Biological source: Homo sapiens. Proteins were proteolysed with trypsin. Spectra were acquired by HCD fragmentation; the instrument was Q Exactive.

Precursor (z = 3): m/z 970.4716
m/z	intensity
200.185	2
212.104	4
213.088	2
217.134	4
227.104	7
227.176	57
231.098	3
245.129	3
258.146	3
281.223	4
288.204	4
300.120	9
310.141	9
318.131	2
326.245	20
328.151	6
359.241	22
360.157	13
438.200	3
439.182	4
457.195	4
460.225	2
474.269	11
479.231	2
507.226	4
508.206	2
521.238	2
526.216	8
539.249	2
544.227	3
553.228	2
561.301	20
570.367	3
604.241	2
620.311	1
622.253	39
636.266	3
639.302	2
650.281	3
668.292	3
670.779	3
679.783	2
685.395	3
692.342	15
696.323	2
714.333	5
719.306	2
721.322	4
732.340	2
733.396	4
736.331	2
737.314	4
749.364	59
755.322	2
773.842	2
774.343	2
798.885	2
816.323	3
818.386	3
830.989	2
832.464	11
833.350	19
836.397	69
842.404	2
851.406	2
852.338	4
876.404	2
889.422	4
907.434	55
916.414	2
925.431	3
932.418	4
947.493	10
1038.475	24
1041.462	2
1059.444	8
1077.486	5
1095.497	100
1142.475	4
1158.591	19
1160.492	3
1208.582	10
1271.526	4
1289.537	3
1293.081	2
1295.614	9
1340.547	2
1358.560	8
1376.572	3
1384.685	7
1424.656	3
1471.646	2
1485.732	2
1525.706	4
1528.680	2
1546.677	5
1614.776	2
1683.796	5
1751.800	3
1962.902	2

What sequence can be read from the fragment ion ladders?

The 3+ precursor at m/z 970.4716 corresponds to a neutral mass of 2908.393 Da.

The y ions, taken from the C-terminus, build up from water plus a proton (19.018):
y2 288.204: +269.186 = a gap that could be L/I + R
y3 359.241: +71.037 = A
y4 474.269: +115.028 = D
y5 561.301: +87.032 = S
y6 692.342: +131.041 = M
y7 749.364: +57.022 = G
y8 836.397: +87.033 = S
y9 907.434: +71.037 = A
y10 1038.475: +131.041 = M
y11 1095.497: +57.022 = G
y12 1208.582: +113.085 = L/I
y13 1295.614: +87.032 = S
y14 1424.656: +129.042 = E
y15 1525.706: +101.050 = T
y17 1751.800: +226.094 = a gap that could be E + P
y19 1962.902: +211.102 = a gap that could be N + P
Intact peptide (MH+) less the final y ion: 946.50 = an unread stretch

b ions, from the N-terminus, starting at a proton (1.007):
b2 227.176: +226.169 = perhaps L/I + L/I
b3 326.245: +99.069 = V
b5 570.367: +244.122 = a gap that could be F + P, or L/I + M
b6 685.395: +115.028 = D
b7 832.464: +147.069 = F
b8 947.493: +115.029 = D
b10 1158.591: +211.098 = a gap that could be N + P
b12 1384.685: +226.094 = a gap that could be E + P
b13 1485.732: +101.047 = T
b14 1614.776: +129.044 = E

Result: <226.169>V<244.122>DFD<211.098><226.094>TESLGMASGMSDA<269.186>, incomplete where a mass is shown. Read L as L or I.

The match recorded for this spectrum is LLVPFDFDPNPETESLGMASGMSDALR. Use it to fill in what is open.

226.169 Da is LL, whose residues add up to 226.168.
244.122 Da is PF, whose residues add up to 244.121.
211.098 Da is PN, whose residues add up to 211.096.
226.094 Da is PE, whose residues add up to 226.095.
269.186 Da is LR, whose residues add up to 269.185.
Calculated mass 2908.362 Da; observed 2908.393 Da.

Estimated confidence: 99%
Fragment assignments: 288.204 = y_2 | 359.241 = y_3 | 474.269 = y_4 | 561.301 = y_5 | 692.342 = y_6 | 749.364 = y_7 | 836.397 = y_8 | 907.434 = y_9 | 1038.475 = y_10 | 1095.497 = y_11 | 1208.582 = y_12 | 1295.614 = y_13 | 1424.656 = y_14 | 1525.706 = y_15 | 1751.800 = y_17 | 876.404 = y_17^2+ | 1962.902 = y_19 | 227.176 = b_2 | 326.245 = b_3 | 570.367 = b_5 | 685.395 = b_6 | 832.464 = b_7 | 947.493 = b_8 | 1158.591 = b_10 | 1384.685 = b_12 | 1485.732 = b_13 | 1614.776 = b_14 | 732.340 = y_7-17 | 818.386 = y_8-18 | 889.422 = y_9-18 | 1077.486 = y_11-18 | 539.249 = y_11-18^2+ | 639.302 = y_13-18^2+ | 1683.796 = b_15-18 | 212.104 = int. PN | 213.088 = int. DP | 217.134 = int. PF-28 | 227.104 = int. PE | 231.098 = int. ET | 245.129 = int. PF | 258.146 = int. SLG | 300.120 = int. TES-18 | 310.141 = int. PET-18 | 318.131 = int. TES | 328.151 = int. PET | 360.157 = int. PFD | 438.200 = int. PNPE | 457.195 = int. PETE | 507.226 = int. PFDF | 544.227 = int. PETES | 622.253 = int. PFDFD | 668.292 = int. PNPETE | 719.306 = int. PFDFDP